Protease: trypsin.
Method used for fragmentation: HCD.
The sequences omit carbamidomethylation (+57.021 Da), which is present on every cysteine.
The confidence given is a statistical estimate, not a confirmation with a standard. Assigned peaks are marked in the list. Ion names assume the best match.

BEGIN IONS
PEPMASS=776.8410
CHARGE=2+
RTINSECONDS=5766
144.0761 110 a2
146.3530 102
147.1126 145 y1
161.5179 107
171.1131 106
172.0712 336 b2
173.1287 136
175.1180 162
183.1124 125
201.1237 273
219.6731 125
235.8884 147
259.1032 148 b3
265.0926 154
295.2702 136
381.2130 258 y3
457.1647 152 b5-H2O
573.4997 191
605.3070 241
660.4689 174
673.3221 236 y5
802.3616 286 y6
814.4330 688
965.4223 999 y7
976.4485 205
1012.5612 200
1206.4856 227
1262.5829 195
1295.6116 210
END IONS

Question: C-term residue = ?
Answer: That is lysine (K).

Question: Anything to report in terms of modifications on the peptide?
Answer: None to report.

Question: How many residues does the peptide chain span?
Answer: 13 amino acid residues.

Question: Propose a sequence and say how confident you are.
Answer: NGSTDIYEYESFK
Match probability: 99%
Lower-ranked matches: nothing close

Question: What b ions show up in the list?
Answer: b2 and b3.

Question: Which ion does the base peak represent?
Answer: The annotation at m/z 965.4223 is y7, which stands for the last 7 residues (YEYESFK), charge 1+.